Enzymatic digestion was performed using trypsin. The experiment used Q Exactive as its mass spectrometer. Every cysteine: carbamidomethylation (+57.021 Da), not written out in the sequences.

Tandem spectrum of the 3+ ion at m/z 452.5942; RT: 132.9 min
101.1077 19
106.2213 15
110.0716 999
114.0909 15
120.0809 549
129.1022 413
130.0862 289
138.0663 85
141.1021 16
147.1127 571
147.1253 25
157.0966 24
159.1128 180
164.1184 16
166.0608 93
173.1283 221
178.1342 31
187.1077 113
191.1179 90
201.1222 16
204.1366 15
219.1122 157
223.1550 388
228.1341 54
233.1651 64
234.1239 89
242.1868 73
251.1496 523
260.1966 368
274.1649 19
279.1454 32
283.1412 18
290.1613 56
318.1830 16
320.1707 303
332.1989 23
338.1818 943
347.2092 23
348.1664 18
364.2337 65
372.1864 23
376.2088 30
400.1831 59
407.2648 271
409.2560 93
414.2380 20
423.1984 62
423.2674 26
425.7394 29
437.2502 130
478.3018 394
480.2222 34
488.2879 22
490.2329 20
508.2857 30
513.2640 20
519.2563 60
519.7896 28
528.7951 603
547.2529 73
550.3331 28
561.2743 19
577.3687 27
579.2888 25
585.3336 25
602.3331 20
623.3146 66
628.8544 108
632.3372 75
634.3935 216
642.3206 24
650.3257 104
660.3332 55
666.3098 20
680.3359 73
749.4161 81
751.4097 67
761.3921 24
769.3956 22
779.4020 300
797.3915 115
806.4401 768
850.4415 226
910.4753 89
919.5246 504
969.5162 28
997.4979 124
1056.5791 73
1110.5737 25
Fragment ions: 147.1127 (y(1) +K) | 260.1966 (y(2) +L) | 407.2648 (y(3) +F) | 204.1366 (y(3)(2+)) | 478.3018 (y(4) +A) | 577.3687 (y(5) +V) | 634.3935 (y(6) +G) | 749.4161 (y(7) +D) | 806.4401 (y(8) +G) | 919.5246 (y(9) +I) | 1056.5791 (y(10) +H) | 528.7951 (y(10)(2+)) | 585.3336 (y(11)(2+) +L) | 628.8544 (y(12)(2+) +S) | 187.1077 (b(2) +VS) | 437.2502 (b(4) +LH) | 550.3331 (b(5) +I) | 779.4020 (b(8) +GDG) | 129.1022 (y(1)-H2O) | 130.0862 (y(1)-NH3) | 242.1868 (y(2)-H2O) | 519.7896 (y(10)-H2O(2+)) | 761.3921 (b(8)-H2O) | 159.1128 (a(2)) | 409.2560 (a(4)) | 751.4097 (a(8)) | 157.0966 (internal GV) | 173.1283 (internal SL-CO) | 191.1179 (internal AF-CO) | 201.1222 (internal SL) | 219.1122 (internal AF) | 223.1550 (internal LH-CO) | 228.1341 (internal GVA) | 251.1496 (internal LH) | 318.1830 (internal VAF) | 320.1707 (internal SLH-H2O) | 332.1989 (internal AFL) | 338.1818 (internal SLH) | 364.2337 (internal LHI) | 423.1984 (internal HIGD) | 101.1077 (imm. K) | 110.0716 (imm. H) | 120.0809 (imm. F)
What it could be:
1. VSLHIGDGVAFLK - confident
Modifications: none | Chemical formula: C63H102N16O17 | Calculated mass: 1354.7609 Da | Share of listed intensity explained: 82% | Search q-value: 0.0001 | Residues whose order the peaks leave open: none